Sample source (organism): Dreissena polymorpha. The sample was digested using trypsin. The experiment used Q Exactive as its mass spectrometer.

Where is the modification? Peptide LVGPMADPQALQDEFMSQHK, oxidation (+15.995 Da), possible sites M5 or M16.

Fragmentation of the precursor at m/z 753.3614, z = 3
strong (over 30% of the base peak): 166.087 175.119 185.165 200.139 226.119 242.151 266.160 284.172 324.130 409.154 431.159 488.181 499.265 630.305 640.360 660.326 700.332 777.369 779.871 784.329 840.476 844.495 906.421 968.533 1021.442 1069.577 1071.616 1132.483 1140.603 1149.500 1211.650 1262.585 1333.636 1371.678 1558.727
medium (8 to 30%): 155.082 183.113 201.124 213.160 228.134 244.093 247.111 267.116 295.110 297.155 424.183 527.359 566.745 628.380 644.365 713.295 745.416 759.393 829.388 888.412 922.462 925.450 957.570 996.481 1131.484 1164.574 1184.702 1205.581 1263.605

Answer: M5 (LVGPM[+15.9949]ADPQALQDEFMSQHK). What is seen for y6 at 777.369, y8 at 1021.442 and y9 at 1149.500 fits M5 and does not fit M16.

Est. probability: 99%
Annotation: 185.165: a2, 213.160: b2, 266.160: y2-H2O, 284.172: y2, 297.155: PQA internal, 431.159: PM[+15.9949]AD internal, 499.265: y4, 566.745: y9-NH3^2, 630.305: y5, 700.332: b7, 777.369: y6, 779.871: y13^2, 888.412: y7-H2O, 906.421: y7, 925.450: b9, 996.481: b10, 1021.442: y8, 1131.484: y9-H2O, 1132.483: y9-NH3, 1149.500: y9, 1262.585: y10, 1333.636: y11, 1558.727: y13
Looks chimeric with: VM[+15.9949]SAQNELC[+57.0215]AATQSLSQHLR/3 at m/z 754.03, with 175.119: y1, 247.111: b2, 968.533: y8, 1069.577: y9, 1211.650: y11, 1371.678: y12